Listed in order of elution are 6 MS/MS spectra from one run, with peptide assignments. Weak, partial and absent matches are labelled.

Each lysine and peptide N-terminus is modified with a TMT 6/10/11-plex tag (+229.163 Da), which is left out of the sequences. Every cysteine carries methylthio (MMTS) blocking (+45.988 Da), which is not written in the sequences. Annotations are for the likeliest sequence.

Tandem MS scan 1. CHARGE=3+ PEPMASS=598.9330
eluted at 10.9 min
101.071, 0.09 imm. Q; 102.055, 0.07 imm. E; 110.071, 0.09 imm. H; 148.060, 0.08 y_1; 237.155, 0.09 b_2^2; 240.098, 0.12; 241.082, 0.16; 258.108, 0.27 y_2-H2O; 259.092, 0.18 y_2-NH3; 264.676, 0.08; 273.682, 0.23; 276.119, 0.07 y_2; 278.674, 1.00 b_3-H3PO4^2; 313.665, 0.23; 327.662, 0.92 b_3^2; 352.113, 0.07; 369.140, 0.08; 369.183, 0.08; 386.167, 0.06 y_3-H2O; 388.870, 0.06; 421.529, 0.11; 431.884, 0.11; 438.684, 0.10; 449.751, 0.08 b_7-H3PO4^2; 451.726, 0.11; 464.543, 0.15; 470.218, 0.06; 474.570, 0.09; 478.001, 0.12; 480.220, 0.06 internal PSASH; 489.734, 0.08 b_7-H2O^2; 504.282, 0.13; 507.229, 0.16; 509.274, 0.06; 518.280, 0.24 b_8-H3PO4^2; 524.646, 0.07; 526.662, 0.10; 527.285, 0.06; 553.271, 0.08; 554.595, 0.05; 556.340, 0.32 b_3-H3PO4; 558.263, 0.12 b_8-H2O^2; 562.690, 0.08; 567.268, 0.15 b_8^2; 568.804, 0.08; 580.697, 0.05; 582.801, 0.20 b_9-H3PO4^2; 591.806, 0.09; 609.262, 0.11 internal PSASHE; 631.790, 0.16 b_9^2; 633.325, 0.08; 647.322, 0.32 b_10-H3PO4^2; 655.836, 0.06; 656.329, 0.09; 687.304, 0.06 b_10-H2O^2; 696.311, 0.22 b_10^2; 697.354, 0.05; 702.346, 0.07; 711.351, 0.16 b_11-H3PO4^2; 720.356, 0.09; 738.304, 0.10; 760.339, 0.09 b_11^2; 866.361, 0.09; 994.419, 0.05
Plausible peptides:
1. SRT[+79.9663]PSASHEEQQE - good

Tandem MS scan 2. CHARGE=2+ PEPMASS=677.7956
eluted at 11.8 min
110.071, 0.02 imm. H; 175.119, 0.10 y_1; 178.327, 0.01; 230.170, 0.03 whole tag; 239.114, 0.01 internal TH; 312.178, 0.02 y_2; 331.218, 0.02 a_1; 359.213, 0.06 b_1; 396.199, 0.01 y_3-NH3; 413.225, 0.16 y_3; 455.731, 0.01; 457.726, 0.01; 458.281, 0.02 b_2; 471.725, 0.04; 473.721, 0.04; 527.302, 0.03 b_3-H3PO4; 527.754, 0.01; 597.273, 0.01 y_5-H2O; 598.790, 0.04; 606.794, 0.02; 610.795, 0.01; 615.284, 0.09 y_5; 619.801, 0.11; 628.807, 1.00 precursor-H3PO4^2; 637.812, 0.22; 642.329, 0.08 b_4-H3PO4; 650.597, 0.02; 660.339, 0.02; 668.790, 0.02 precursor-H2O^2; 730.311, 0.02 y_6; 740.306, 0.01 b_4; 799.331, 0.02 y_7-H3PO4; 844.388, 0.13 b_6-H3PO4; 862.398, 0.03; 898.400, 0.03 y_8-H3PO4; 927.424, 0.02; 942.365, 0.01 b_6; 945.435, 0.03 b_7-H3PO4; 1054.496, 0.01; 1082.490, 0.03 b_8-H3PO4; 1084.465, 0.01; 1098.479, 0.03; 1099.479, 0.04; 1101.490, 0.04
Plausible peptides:
1. EVS[+79.9663]DSDTHR - firm

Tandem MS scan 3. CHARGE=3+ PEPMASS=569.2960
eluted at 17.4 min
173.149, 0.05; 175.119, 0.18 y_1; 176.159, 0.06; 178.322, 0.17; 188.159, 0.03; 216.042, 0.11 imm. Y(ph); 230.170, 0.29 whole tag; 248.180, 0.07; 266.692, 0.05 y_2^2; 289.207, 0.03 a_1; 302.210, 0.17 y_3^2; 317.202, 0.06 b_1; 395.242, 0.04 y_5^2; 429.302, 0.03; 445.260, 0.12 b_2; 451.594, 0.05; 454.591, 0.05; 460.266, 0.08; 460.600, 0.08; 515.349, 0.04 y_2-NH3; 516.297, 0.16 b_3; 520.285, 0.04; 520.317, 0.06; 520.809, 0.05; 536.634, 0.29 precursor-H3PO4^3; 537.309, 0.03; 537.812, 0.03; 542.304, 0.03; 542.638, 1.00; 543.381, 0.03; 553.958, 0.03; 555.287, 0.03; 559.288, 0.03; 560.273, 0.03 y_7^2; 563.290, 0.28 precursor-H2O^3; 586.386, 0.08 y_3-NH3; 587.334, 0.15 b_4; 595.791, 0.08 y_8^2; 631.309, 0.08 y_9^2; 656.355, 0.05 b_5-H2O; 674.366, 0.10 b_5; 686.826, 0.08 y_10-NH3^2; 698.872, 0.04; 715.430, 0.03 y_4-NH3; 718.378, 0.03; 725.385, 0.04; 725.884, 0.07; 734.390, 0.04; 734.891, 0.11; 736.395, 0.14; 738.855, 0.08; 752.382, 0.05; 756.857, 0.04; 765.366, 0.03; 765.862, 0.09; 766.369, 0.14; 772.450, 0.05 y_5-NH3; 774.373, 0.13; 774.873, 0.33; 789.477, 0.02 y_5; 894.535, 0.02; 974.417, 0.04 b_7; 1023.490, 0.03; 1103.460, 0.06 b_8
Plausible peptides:
1. SQAASY[+79.9663]GEAKR - firm

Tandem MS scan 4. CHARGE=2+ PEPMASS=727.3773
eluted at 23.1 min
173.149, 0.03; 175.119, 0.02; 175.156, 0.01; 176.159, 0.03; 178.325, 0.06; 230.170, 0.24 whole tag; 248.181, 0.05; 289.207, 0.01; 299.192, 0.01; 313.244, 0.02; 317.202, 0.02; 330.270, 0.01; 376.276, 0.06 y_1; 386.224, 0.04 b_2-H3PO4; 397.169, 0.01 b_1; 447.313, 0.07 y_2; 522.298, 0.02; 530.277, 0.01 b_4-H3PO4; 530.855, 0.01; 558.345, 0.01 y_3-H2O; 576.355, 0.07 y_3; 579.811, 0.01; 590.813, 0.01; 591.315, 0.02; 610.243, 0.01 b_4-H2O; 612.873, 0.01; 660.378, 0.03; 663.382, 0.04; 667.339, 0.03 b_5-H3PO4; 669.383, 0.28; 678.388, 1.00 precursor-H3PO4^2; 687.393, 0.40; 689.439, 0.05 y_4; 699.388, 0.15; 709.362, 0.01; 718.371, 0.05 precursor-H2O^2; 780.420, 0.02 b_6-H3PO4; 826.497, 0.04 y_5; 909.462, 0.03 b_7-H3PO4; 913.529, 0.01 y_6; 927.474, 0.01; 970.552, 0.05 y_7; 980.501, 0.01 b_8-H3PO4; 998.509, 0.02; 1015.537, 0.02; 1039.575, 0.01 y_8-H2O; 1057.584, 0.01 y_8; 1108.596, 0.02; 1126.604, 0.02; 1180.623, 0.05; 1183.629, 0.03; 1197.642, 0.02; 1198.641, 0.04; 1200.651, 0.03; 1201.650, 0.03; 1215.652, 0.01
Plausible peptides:
1. S[+79.9663]SGSHLEAK - good
2. SS[+79.9663]GSHLEAK - speculative

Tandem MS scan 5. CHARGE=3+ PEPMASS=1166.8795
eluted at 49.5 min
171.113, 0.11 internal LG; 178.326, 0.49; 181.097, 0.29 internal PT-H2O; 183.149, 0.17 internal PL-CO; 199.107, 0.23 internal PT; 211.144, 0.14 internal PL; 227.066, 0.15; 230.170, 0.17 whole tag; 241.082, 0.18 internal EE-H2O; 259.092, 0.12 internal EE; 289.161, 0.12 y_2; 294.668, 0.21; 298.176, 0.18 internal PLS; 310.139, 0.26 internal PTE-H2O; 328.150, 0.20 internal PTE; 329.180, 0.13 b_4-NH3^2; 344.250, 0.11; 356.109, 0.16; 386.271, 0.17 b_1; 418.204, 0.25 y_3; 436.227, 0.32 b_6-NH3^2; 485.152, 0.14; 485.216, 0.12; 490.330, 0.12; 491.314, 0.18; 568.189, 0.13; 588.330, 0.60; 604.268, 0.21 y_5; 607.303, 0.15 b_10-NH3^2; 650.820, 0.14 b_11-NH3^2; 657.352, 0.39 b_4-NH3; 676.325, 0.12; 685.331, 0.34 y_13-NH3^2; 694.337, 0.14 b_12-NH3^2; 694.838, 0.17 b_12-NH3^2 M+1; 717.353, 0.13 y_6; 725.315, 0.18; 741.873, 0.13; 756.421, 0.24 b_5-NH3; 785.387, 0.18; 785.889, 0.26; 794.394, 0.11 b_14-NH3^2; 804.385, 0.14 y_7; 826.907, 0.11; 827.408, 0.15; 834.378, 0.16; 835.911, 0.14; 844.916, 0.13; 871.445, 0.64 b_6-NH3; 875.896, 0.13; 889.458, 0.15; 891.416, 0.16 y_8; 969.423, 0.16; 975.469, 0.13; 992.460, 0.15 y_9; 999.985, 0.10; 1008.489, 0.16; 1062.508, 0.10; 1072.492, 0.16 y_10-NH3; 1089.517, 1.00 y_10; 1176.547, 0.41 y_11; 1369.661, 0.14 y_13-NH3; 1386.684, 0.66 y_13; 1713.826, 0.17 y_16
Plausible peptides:
1. RSNSVDTGPSSSLST[+79.9663]PTEPLSPTSSLGEERN - speculative
2. RSNSVDTGPSSSLS[+79.9663]TPTEPLSPTSSLGEERN - speculative
3. RSNSVDTGPSS[+79.9663]SLSTPTEPLSPTSSLGEERN - speculative
4. RSNSVDT[+79.9663]GPSSSLSTPTEPLSPTSSLGEERN - speculative

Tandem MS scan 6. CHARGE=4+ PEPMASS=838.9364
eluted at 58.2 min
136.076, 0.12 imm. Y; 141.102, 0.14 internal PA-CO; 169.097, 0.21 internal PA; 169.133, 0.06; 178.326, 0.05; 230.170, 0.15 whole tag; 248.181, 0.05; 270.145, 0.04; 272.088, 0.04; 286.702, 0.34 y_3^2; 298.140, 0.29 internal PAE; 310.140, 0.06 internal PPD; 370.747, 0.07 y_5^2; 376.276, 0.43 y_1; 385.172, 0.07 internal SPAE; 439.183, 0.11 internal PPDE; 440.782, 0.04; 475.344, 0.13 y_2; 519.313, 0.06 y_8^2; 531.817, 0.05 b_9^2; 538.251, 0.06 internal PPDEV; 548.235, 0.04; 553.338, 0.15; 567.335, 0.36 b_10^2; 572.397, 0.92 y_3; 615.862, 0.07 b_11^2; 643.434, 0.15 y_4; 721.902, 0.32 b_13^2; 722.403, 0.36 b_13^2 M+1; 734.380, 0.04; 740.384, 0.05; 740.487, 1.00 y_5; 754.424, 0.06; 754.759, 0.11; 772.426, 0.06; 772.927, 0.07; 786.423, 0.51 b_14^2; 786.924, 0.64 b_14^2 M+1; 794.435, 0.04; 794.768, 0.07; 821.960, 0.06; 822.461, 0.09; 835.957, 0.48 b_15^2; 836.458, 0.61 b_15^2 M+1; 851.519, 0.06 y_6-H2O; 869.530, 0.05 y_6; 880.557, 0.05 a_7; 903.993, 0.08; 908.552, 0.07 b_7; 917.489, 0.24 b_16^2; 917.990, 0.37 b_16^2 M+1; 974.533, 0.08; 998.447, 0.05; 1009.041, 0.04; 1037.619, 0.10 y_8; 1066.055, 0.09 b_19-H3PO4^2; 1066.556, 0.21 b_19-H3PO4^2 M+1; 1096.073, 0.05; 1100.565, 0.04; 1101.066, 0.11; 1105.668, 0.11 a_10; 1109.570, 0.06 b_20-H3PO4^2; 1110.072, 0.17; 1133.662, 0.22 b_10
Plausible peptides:
1. GPARPSLPGAPPDEVYLS[+79.9663]DSPAEPAPVK - fair
2. GPARPSLPGAPPDEVYLSDS[+79.9663]PAEPAPVK - speculative

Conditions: Biological source: Mus musculus. Experimental condition: strain: C57BL/6J; material: quadriceps muscle; extract: TiO2 phosphopeptide enrichment (acetyl-lysine flow-through); sex: male; mixed groups: young, aged, aged + Corylin, pooled reference. enzyme=trypsin. Which instrument? Orbitrap Fusion Lumos.